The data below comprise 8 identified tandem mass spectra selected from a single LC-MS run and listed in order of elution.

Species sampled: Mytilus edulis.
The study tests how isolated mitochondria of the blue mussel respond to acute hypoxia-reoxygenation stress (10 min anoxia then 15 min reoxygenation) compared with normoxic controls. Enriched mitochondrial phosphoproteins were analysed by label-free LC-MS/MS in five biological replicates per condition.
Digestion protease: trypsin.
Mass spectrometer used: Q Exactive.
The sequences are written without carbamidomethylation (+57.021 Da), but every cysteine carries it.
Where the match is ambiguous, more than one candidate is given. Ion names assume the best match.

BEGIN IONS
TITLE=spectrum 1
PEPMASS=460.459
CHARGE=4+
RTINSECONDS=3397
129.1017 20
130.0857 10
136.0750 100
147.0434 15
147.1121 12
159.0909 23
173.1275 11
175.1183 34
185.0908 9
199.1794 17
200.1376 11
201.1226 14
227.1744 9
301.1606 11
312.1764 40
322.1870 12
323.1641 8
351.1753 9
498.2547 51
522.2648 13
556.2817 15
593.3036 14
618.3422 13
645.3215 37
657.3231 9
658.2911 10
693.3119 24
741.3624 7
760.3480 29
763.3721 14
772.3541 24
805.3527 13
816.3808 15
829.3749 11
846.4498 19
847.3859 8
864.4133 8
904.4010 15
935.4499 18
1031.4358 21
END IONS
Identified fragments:
ion	m/z
imm. Y	136.0750
y(3)	498.2547
y(2)	312.1764
y(4)	645.3215
y(1)	175.1183
y(5)	760.3480
imm. W	159.0909
y(7)	904.4010
y(6)-H2O	829.3749
int(GSR)	301.1606
y(4)²⁺	323.1641
y(6)	847.3859
Suggested sequence: YGSRPTGTDGSDFWHR
Chance of being right: 90%
Close rivals: nothing close
Calculated monoisotopic mass: 1837.8132 Da; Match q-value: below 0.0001; Order not shown by the fragments: Y1-D9

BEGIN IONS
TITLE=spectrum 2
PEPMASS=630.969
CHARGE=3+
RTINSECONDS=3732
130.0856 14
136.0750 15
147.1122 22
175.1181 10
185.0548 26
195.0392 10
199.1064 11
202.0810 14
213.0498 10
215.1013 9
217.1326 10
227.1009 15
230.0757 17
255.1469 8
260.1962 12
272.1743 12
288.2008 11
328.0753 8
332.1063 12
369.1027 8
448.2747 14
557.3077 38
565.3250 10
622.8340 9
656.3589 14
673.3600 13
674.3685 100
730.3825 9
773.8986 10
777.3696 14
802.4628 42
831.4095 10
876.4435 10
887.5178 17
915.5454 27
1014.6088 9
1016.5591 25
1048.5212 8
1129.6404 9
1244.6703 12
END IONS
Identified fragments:
ion	m/z
y(6)	674.3685
y(7)	802.4628
y(8)	915.5454
y(1)	147.1122
b(2)	230.0757
int(PE)	227.1009
y(4)	448.2747
y(1)-NH3	130.0856
a(2)	202.0810
y(6)-H2O	656.3589
y(12)²⁺	673.3600
y(11)	1244.6703
y(2)	260.1962
int(TDD)	332.1063
int(PE-CO)	199.1064
y(15)²⁺	831.4095
b(2)-NH3	213.0498
y(10)²⁺	565.3250
y(14)²⁺	773.8986
y(10)	1129.6404
y(13)²⁺	730.3825
y(9)	1014.6088
y(11)²⁺	622.8340
int(DV)	215.1013
b(3)-NH3	328.0753
Suggested sequence: DNDSNTDDVIKPETSIK
Chance of being right: 99%
Close rivals: nothing close
Calculated monoisotopic mass: 1889.8854 Da; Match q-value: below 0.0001; Order not shown by the fragments: D1-N2, P12-E13, T14-S15

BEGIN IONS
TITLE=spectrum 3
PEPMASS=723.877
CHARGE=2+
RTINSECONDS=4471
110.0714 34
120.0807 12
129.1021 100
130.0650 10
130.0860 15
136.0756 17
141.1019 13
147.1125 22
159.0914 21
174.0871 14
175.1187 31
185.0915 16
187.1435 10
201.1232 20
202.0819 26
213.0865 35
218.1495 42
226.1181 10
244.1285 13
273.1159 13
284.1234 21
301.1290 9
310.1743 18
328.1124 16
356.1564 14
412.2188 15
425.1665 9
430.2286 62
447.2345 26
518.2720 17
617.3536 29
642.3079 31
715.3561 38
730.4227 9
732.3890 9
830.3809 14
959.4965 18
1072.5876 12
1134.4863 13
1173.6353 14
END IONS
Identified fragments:
ion	m/z
b(6)	715.3561
y(1)	175.1187
y(5)	617.3536
imm. W	159.0914
b(7)	830.3809
y(6)	732.3890
Suggested sequence: RGVWTDDSLIER
Chance of being right: 90%
Close rivals: nothing close
Calculated monoisotopic mass: 1445.7263 Da; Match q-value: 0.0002; Order not shown by the fragments: R1-D6, S8-E11

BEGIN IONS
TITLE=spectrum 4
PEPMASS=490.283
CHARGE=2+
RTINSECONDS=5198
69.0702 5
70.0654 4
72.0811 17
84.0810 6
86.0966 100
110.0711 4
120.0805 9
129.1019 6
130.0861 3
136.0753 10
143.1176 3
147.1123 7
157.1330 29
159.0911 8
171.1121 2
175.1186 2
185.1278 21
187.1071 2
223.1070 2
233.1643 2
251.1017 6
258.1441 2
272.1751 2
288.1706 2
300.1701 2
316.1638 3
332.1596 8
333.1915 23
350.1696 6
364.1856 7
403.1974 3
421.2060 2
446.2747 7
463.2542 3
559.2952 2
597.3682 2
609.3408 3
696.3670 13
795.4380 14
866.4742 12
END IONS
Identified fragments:
ion	m/z
imm. L/I	86.0966
a(2)	157.1330
y(2)	333.1915
b(2)	185.1278
imm. V	72.0811
y(6)	795.4380
y(5)	696.3670
y(7)	866.4742
imm. Y	136.0753
imm. W	159.0911
int(VSY-H2O)	332.1596
int(SYL)	364.1856
y(1)	147.1123
y(3)	446.2747
int(VSY)	350.1696
int(SY)	251.1017
y(1)-H2O	129.1019
imm. K-NH3	84.0810
int(VSYL)	463.2542
y(1)-NH3	130.0861
y(4)	609.3408
int(AV-CO)	143.1176
y(2)-NH3	316.1638
int(AVS)	258.1441
int(SY-CO)	223.1070
int(AV)	171.1121
int(LW-CO)	272.1751
int(AVSY)	421.2060
int(VS)	187.1071
int(LW)	300.1701
Suggested sequence: IAVSYLWK
Chance of being right: 99%
Close rivals: nothing close
Calculated monoisotopic mass: 978.5539 Da; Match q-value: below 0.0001; Order not shown by the fragments: none

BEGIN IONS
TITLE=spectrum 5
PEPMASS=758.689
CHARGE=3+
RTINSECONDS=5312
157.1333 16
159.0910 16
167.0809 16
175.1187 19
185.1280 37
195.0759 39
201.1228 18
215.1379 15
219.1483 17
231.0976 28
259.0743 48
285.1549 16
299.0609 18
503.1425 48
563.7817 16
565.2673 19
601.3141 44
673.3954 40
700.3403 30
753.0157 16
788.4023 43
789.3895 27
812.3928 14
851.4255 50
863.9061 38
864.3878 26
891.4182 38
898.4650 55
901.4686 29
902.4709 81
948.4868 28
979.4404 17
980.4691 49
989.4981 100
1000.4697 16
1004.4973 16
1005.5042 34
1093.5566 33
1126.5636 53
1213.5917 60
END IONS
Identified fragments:
ion	m/z
y(9)	989.4981
y(8)	902.4709
y(11)	1213.5917
y(10)	1126.5636
b(4)-NH3	503.1425
b(2)-NH3	259.0743
y(6)	673.3954
y(12)²⁺	700.3403
y(1)	175.1187
imm. W	159.0910
y(10)²⁺	563.7817
int(GQV)	285.1549
precursor-NH3³⁺	753.0157
int(TI)	215.1379
y(14)-H2O²⁺	812.3928
Suggested sequence: QM(ox)EDIEIWSHSNDTIGQVR
Chance of being right: 90%
Close rivals: nothing close
Calculated monoisotopic mass: 2273.0383 Da; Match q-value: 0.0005; Order not shown by the fragments: Q1-I7, N12-D13, T14-V18

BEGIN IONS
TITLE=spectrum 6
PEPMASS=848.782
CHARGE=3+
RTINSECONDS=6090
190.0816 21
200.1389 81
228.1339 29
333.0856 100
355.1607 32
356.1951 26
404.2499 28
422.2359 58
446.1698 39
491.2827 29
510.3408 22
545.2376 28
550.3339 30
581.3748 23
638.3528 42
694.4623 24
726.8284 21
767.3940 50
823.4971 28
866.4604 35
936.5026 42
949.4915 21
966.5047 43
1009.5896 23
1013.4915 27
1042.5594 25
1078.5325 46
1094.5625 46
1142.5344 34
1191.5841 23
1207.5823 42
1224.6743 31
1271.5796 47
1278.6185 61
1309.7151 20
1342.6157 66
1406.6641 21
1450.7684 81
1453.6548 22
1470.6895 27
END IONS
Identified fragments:
ion	m/z
b(3)	333.0856
y(12)	1450.7684
int(PPVQ)	422.2359
b(10)	1094.5625
b(9)	966.5047
y(16)²⁺	936.5026
b(4)	446.1698
int(QPE)	355.1607
y(10)	1224.6743
b(5)	545.2376
y(7)	823.4971
y(6)	694.4623
y(8)	1009.5896
y(5)	581.3748
y(4)	510.3408
Suggested sequence: DGCIVKPPVQPETNWEIAHLIK
Chance of being right: 99%
Close rivals: nothing close
Calculated monoisotopic mass: 2543.3206 Da; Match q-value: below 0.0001; Order not shown by the fragments: D1-C3, P7-V9, P11-E12, T13-N14, H19-K22

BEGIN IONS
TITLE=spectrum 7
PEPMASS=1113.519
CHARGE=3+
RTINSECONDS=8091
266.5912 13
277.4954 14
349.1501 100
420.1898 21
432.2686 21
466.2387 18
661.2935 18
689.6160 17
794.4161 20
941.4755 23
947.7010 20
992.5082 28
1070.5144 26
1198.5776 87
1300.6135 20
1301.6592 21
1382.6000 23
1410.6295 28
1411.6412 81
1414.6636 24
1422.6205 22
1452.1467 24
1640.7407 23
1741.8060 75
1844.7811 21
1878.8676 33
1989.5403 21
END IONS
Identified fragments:
ion	m/z
b(3)	349.1501
y(11)	1198.5776
y(16)	1741.8060
y(17)	1878.8676
y(26)²⁺	1410.6295
y(9)	1070.5144
y(15)	1640.7407
y(8)	941.4755
b(4)	420.1898
y(7)	794.4161
y(24)²⁺	1300.6135
y(3)	466.2387
Suggested sequence: SNFAVGYSTGDFTLHTNVNDGAEFGASIYQR
Chance of being right: 90%
Close rivals: nothing close
Calculated monoisotopic mass: 3337.5276 Da; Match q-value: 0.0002; Order not shown by the fragments: S1-F3, G6-Y7, S8-L14, N17-D20, G21-A22, G25-I28, Y29-R31

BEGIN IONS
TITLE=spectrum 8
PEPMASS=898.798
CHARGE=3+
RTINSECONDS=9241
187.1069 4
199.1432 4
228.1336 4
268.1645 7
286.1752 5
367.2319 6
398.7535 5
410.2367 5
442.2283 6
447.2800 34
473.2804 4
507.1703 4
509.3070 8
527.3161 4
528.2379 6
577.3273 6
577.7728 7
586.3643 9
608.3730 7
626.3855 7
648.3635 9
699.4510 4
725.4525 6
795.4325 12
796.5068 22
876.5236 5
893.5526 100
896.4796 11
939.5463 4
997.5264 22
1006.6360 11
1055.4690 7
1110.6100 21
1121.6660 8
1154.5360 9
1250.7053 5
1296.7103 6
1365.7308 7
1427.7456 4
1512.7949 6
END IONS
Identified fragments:
ion	m/z
y(9)	997.5264
y(10)	1110.6100
y(7)	795.4325
y(8)	896.4796
y(6)	648.3635
b(10)	1154.5360
b(9)	1055.4690
b(4)	442.2283
y(5)	577.3273
y(12)	1296.7103
a(3)	286.1752
y(13)	1427.7456
Suggested sequence: AELQQQDNQVLMSVITTFATITSR
Chance of being right: 90%
Close rivals: nothing close
Calculated monoisotopic mass: 2693.3694 Da; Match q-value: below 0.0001; Order not shown by the fragments: A1-Q4, Q5-Q9, S13-V14, T20-R24